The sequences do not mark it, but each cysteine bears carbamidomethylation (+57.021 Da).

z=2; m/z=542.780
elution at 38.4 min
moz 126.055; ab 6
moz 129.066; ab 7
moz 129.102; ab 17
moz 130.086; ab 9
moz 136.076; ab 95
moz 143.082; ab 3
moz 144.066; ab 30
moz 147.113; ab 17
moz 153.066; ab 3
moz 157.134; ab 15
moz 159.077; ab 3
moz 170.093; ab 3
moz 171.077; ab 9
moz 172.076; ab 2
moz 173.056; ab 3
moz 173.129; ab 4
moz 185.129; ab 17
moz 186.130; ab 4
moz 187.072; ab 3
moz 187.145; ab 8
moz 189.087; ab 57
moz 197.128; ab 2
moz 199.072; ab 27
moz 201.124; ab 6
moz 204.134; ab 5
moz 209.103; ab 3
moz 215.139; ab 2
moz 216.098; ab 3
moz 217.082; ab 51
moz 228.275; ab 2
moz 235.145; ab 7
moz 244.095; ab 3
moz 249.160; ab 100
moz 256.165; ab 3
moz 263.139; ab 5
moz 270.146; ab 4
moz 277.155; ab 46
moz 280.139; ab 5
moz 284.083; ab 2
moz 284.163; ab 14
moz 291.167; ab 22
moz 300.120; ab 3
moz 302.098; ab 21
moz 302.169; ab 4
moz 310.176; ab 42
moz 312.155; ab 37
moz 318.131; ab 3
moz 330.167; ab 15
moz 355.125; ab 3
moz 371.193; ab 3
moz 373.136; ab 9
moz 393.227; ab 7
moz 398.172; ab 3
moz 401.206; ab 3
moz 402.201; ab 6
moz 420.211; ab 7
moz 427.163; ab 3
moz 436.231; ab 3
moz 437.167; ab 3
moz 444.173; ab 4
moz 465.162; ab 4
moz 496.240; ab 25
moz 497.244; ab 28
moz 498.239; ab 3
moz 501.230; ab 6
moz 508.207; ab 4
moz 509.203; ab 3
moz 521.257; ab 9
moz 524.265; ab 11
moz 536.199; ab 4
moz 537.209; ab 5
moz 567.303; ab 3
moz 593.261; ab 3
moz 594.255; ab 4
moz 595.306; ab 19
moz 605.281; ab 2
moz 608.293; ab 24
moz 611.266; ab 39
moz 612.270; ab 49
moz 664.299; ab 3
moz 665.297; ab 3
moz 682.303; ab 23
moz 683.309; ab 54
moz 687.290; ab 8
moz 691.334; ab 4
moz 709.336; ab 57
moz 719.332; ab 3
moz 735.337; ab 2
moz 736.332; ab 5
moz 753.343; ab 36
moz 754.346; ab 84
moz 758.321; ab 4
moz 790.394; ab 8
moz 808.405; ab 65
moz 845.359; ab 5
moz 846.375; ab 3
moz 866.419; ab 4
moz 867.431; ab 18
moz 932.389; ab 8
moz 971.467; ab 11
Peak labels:
129.102,y1-H2O
130.086,y1-NH3
136.076,Imm-Y
147.113,y1
204.134,y2
249.160,a2
277.155,b2
291.167,y3
300.120,internal STE-H2O
318.131,internal STE
402.201,y4-H2O
420.211,y4
521.257,y5
608.293,y6
709.336,y7
790.394,y8-H2O
808.405,y8
971.467,y9
Sequence: LYVTSTESGK
Estimated probability: 99%
PTMs: none; Molecular formula: C47H77N11O18; Calculated monoisotopic mass: 1083.5448 Da; Cleavages seen: 9 of 9; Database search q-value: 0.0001; Measured neutral mass: 1083.545 Da; Stretches of unproven order: none
Another precursor seems to contribute: HAALMAVSSAGEGCHK [z=3] - b2 209.103, b3 280.139, b4 393.227, b5 524.265, b6 595.306, y6 687.290, y7 758.321, y8 845.359, y9 932.389

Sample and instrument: Sample from Bombyx mori. Recorded for this sample: material: whole animal; time: egg, freshly laid (white); stage: egg. Digested with trypsin. Measured on Orbitrap Exploris 480 (HCD).